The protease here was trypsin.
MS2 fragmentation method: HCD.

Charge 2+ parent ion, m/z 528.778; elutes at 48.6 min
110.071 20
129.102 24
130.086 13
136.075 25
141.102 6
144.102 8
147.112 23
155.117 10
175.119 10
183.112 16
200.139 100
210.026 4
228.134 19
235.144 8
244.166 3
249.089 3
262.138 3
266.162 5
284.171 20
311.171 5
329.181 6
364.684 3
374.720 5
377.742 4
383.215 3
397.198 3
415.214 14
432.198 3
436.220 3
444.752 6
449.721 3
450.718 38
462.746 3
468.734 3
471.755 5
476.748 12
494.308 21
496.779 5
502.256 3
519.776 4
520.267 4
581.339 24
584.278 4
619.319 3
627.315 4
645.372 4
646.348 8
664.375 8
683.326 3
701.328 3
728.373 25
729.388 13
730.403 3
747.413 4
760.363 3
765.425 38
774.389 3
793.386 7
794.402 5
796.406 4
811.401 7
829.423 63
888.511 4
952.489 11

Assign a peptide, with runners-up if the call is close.
NLTM(ox)SPLHK
P(correct): 99%
Runners-up: nothing close

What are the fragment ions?
110.071 -> imm(H), 129.102 -> y1-H2O, 130.086 -> y1-NH3, 147.112 -> y1, 200.139 -> a2, 228.134 -> b2, 249.089 -> int(TM(ox)), 266.162 -> y2-H2O, 284.171 -> y2, 311.171 -> b3-H2O, 329.181 -> b3, 383.215 -> y7-CH4SO^2, 415.214 -> y7^2, 462.746 -> y8-H2O^2, 471.755 -> y8^2, 494.308 -> y4, 496.779 -> p-CH4SO^2, 519.776 -> p-H2O^2, 520.267 -> p-NH3^2, 581.339 -> y5, 664.375 -> y6-CH4SO, 728.373 -> y6, 765.425 -> y7-CH4SO, 829.423 -> y7

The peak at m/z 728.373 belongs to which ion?
The peak at m/z 728.373 is assigned to y6, which represents the last 6 residues (MSPLHK), charge 1+.

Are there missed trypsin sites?
Count: 0.

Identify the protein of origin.
Histone-lysine N-methyltransferase 2D (KMT2D, O14686), residues 1602 to 1610.